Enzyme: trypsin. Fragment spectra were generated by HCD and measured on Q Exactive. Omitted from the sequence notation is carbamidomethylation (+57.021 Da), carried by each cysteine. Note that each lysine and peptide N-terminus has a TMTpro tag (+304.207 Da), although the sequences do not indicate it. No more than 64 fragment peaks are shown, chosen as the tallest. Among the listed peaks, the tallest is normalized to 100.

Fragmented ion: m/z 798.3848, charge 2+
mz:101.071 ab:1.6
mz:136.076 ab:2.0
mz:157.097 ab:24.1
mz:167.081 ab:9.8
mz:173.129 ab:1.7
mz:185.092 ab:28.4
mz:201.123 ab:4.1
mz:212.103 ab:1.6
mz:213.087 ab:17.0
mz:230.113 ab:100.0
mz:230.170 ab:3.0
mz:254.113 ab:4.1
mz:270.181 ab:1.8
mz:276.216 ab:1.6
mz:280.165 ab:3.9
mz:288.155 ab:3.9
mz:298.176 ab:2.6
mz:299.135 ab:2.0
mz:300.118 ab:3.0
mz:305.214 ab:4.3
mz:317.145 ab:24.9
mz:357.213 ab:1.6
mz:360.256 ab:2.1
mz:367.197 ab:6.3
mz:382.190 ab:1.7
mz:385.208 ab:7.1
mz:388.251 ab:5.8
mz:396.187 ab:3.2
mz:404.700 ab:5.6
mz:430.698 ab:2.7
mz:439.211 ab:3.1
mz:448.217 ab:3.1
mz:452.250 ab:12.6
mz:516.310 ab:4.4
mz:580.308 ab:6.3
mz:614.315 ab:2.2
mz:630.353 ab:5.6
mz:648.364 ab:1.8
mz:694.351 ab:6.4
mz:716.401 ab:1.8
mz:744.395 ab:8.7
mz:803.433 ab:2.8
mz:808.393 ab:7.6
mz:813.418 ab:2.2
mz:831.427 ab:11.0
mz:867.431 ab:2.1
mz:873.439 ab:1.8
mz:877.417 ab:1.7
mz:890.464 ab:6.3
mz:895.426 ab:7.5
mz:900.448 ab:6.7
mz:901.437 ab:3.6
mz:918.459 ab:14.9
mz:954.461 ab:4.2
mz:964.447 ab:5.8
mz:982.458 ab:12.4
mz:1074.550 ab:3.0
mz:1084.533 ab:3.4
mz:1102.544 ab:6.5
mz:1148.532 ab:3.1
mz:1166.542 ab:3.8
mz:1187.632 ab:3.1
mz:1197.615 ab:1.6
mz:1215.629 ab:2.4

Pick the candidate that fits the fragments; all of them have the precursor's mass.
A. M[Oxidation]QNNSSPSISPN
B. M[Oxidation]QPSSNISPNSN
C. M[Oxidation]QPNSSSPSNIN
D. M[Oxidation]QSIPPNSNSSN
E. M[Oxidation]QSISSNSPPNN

Option A: M[Oxidation]QNNSSPSISPN. Series b and y, matched ions: 10 for A, 2 for B, 2 for C, 2 for D and 2 for E.

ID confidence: 0.99
Ion assignments: 230.11 [y(2)], 185.09 [internal-SP], 317.15 [y(3)], 157.10 [internal-SP-CO], 213.09 [y(2)-NH3], 918.46 [b(6)-CH4SO], 452.25 [b(1)], 982.46 [b(6)], 831.43 [b(5)-CH4SO], 167.08 [internal-SP-H2O], 744.40 [b(4)-CH4SO], 808.39 [b(4)], 895.43 [b(5)], 385.21 [internal-SPSI], 1102.54 [b(8)-CH4SO], 694.35 [b(3)], 580.31 [b(2)], 964.45 [b(6)-H2O], 630.35 [b(3)-CH4SO], 516.31 [b(2)-CH4SO], 305.21 [whole tag], 954.46 [a(6)], 201.12 [internal-SI], 280.17 [internal-PSI-H2O], 288.16 [internal-SIS], 1166.54 [b(8)], 1148.53 [b(8)-H2O], 300.12 [y(3)-NH3], 298.18 [internal-PSI], 1215.63 [b(9)-CH4SO], 614.32 [y(6)], 867.43 [a(5)], 299.14 [y(3)-H2O], 173.13 [internal-SI-CO], 877.42 [b(5)-H2O], 212.10 [y(2)-H2O], 101.07 [Imm-Q]